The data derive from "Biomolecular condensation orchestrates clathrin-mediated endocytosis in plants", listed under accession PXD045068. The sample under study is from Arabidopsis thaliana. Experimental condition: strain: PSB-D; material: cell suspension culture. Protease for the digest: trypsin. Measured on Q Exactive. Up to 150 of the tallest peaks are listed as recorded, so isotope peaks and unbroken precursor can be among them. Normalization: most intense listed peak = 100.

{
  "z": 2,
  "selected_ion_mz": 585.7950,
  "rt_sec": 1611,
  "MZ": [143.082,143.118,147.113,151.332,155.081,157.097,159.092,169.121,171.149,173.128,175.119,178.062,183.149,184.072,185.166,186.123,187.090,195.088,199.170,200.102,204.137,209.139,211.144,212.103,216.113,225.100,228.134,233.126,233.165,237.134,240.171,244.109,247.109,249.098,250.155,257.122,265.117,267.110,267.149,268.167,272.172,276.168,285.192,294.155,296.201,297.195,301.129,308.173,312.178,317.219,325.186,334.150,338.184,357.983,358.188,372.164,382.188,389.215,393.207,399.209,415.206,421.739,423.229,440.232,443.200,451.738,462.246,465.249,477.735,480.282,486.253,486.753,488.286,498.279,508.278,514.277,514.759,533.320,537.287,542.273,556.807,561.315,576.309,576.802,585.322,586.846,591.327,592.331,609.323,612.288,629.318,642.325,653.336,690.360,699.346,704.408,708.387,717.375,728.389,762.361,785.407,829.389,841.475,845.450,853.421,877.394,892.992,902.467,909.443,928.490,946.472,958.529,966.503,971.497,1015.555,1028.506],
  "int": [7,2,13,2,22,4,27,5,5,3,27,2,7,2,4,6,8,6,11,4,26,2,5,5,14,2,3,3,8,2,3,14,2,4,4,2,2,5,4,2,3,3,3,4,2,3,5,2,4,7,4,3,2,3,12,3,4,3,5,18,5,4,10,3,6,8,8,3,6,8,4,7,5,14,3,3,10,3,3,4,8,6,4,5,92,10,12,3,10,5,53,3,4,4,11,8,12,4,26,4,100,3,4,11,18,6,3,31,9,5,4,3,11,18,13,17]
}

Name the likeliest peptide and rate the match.
- AAGWGVMVSHR, firm, 99%

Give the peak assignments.
143.082 → b2
157.097 → int(GV)
159.092 → immonium W
175.119 → y1
200.102 → b3
216.113 → int(GW-CO)
225.100 → int(SH)
244.109 → int(GW)
301.129 → int(GWG)
312.178 → y2
372.164 → int(AGWG)
382.188 → y3-NH3
393.207 → y7++
399.209 → y3
415.206 → a5
443.200 → b5
477.735 → y8-NH3++
486.253 → y8++
498.279 → y4
514.277 → a6
514.759 → y9++
542.273 → b6
612.288 → y5-NH3
629.318 → y5
728.389 → y6
785.407 → y7
971.497 → y8
1028.506 → y9

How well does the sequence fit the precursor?
Referenced to the computed m/z of 585.7955, the error is -0.8 ppm.

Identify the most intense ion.
The m/z 785.407 peak is y7, meaning the last 7 residues (GVMVSHR), charge 1+.

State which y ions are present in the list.
y1, y2, y3, y4, y5, y6, y7, y8 and y9.